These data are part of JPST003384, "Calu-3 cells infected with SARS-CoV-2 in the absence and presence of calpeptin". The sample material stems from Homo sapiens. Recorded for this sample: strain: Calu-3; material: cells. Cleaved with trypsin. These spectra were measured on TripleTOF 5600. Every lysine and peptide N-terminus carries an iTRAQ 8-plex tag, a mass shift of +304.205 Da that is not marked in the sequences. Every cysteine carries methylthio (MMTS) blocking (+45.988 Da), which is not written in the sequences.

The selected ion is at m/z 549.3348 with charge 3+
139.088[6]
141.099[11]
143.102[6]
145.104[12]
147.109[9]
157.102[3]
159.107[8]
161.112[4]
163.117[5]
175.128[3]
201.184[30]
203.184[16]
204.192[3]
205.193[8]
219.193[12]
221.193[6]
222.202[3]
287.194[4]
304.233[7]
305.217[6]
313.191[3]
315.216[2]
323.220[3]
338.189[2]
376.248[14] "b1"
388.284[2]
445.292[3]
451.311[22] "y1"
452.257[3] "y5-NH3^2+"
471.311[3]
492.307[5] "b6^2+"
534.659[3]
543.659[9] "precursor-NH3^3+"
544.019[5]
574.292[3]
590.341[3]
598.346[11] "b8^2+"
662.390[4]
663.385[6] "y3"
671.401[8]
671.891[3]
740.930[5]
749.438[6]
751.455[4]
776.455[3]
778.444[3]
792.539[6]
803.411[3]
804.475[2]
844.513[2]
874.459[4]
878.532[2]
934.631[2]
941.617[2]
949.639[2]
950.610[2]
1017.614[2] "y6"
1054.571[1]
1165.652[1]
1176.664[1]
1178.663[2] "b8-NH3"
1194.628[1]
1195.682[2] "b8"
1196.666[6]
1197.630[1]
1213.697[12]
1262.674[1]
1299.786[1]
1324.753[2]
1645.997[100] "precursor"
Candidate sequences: {"APRPTRPDK": "high, 85%", "something else": "very low, 15%"}
Modified residues: only the fixed ones; Calculated monoisotopic mass: 1644.9885 Da; Error: -3.6 ppm; Bond coverage: 4 of 8; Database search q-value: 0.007; Protein's organism: Homo sapiens; Observed mass: 1644.983 Da; Order not fixed by the main ion series: P2-R3, P4-R6, P7-D8